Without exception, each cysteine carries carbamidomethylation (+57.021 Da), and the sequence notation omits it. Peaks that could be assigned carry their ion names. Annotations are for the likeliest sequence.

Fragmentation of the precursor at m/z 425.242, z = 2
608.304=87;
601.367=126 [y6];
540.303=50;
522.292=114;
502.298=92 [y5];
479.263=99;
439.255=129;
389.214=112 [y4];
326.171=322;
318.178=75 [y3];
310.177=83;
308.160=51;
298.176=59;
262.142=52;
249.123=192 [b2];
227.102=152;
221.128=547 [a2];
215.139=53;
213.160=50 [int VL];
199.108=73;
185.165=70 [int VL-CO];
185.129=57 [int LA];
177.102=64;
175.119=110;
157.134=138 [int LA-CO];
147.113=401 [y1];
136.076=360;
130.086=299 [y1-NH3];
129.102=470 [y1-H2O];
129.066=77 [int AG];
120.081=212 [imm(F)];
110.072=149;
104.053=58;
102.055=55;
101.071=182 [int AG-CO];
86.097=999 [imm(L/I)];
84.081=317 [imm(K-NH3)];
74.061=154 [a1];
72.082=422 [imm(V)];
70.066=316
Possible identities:
* TFVLAGNK	high, 90%
PTMs: none; Chemical formula: C39H64N10O11; Share of listed intensity explained: 67%; Backbone bonds with an ion: 5 of 7; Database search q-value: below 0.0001; Observed mass: 848.469 Da

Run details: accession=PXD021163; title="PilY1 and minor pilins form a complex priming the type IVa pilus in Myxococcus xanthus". Species sampled: Myxococcus xanthus DK 1622. Sample details: strain: DK1622 derivative. The protease here was trypsin. The spectra were recorded on Q Exactive.